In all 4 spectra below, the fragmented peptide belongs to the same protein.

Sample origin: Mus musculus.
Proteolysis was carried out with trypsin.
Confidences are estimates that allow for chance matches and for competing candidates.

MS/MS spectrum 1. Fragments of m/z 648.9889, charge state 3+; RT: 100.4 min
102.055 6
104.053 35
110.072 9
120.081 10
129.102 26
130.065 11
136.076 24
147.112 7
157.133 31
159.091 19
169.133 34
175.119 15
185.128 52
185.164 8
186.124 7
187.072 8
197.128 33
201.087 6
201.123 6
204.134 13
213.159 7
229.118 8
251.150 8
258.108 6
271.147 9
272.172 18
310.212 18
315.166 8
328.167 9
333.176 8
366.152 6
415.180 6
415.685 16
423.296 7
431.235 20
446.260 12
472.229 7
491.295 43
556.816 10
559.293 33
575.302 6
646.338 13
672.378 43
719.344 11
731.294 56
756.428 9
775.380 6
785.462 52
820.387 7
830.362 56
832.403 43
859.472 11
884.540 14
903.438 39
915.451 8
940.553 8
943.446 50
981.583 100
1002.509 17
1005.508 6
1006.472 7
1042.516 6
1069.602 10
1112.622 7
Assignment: GRDSEADVLVAGEAELEGK, near certain, 99%
Ion assignments: 147.11 y_1; 204.13 y_2; 333.18 y_3; 446.26 y_4; 575.30 y_5; 646.34 y_6; 775.38 y_7; 832.40 y_8; 903.44 y_9; 1002.51 y_10; 731.29 b_7; 366.15 b_7++; 830.36 b_8; 415.69 b_8++; 943.45 b_9; 472.23 b_9++; 1042.52 b_10; 129.10 y_1-H2O; 186.12 y_2-H2O; 315.17 y_3-H2O; 915.45 a_9; 258.11 int. AGE; 415.18 int. EADV; 102.06 E immonium
Probable co-eluting peptide: ALMPVLLQGQAR, charge 2, m/z 648.88; its peaks: 175.12 y_1; 185.13 b_2; 431.24 y_4; 559.29 y_5; 672.38 y_6; 785.46 y_7; 981.58 y_9; 1112.62 y_10

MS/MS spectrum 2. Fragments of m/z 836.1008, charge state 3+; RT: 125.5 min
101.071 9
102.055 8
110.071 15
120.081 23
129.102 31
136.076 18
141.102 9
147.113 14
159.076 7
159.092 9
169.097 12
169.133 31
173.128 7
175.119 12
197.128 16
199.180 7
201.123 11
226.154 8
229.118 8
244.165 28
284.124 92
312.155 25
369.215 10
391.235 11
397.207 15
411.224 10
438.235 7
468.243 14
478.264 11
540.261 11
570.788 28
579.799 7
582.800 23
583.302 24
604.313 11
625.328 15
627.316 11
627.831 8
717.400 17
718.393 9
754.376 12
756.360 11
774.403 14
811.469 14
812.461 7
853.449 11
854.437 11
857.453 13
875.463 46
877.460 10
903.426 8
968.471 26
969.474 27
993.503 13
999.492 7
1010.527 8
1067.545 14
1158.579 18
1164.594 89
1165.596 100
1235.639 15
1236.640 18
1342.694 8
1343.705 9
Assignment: KM(+15.99)VTGALGTPADLAPVDVEFSFPK, near certain, 99%
Ion assignments: 147.11 y_1; 244.17 y_2; 391.24 y_3; 478.26 y_4; 625.33 y_5; 754.38 y_6; 853.45 y_7; 968.47 y_8; 1067.55 y_9; 1164.59 y_10; 582.80 y_10++; 1235.64 y_11; 604.31 b_6; 717.40 b_7; 774.40 b_8; 875.46 b_9; 438.24 b_9++; 1158.58 b_12; 579.80 b_12++; 1342.69 b_14; 129.10 y_1-H2O; 226.15 y_2-H2O; 811.47 b_9-CH4SO; 857.45 b_9-H2O; 570.79 b_12-H2O++; 627.83 b_13-NH3++; 141.10 int. PA-CO; 159.08 int. TG; 169.10 int. PA; 169.13 int. PV-CO; 173.13 int. VT-CO; 197.13 int. PV; 201.12 int. VT; 229.12 int. DL; 284.12 int. PAD; 312.16 int. PVD; 369.22 int. LGTP; 397.21 int. PADL; 411.22 int. PVDV; 468.24 int. PADLA; 102.06 E immonium; 120.08 F immonium; 583.30 y_10++ isotope; 969.47 y_8 isotope; 1165.60 y_10 isotope; 1236.64 y_11 isotope; 1343.71 b_14 isotope

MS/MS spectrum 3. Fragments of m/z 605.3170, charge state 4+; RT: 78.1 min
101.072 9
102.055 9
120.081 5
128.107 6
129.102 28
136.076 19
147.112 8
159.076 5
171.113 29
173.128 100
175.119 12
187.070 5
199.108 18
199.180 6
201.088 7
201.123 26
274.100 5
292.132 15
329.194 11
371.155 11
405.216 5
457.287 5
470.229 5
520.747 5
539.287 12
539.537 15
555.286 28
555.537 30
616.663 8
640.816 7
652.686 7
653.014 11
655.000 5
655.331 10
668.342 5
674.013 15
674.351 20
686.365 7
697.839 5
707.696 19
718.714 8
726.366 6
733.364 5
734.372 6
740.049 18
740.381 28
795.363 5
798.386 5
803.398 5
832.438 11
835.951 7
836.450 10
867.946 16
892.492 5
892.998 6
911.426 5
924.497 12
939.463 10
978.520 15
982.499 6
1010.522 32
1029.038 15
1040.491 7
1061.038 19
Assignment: TVPTGDLALRPGTVSGYEM(+15.99)KGPR, near certain, 99%
Ion assignments: 175.12 y_1; 329.19 y_3; 457.29 y_4; 733.36 y_6; 1040.49 y_9; 520.75 y_9++; 697.84 y_13++; 832.44 y_15++; 555.29 y_15+++; 867.95 y_16++; 924.50 y_17++; 616.66 y_17+++; 655.00 y_18+++; 1010.52 y_19++; 674.01 y_19+++; 1061.04 y_20++; 707.70 y_20+++; 740.05 y_21+++; 201.12 b_2; 835.95 y_16-CH4SO++; 892.49 y_17-CH4SO++; 978.52 y_19-CH4SO++; 1029.04 y_20-CH4SO++; 173.13 a_2; 159.08 int. TG; 171.11 int. PT-CO; 199.11 int. PT; 371.16 int. PTGD; 102.06 E immonium; 136.08 Y immonium; 655.33 y_18+++ isotope; 674.35 y_19+++ isotope; 740.38 y_21+++ isotope; 836.45 y_16-CH4SO++ isotope; 893.00 y_17-CH4SO++ isotope

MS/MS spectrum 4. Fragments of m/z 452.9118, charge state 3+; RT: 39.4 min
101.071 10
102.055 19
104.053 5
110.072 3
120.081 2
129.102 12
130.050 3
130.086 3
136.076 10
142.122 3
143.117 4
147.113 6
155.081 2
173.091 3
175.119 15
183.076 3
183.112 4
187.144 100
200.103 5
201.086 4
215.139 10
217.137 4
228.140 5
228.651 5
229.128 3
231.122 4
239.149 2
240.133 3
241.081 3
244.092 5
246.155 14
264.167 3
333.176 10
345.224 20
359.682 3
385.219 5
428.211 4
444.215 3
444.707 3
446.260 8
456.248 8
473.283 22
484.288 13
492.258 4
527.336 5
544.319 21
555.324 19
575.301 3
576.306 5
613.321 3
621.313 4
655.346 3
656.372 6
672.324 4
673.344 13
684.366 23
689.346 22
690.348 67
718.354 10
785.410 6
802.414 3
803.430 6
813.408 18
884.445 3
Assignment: VREVAEEAQVAR, near certain, 99%
Ion assignments: 175.12 y_1; 246.16 y_2; 345.22 y_3; 473.28 y_4; 544.32 y_5; 385.22 b_3; 484.29 b_4; 555.32 b_5; 684.37 b_6; 813.41 b_7; 884.45 b_8; 229.13 y_2-NH3; 655.35 y_6-H2O; 239.15 b_2-NH3; 120.08 b_2-NH3++; 656.37 a_6; 785.41 a_7; 428.21 int. EAQV; 101.07 Q immonium; 102.06 E immonium

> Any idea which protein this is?
Periaxin (Prx, O55103).

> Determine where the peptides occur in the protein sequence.
TVPTGDLALRPGTVSGYEMKGPR (99-121), KMVTGALGTPADLAPVDVEFSFPK (139-162), VREVAEEAQVAR (195-206), GRDSEADVLVAGEAELEGK (976-994).

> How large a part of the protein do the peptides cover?
Covered: 78 of 1391 residues = 6%.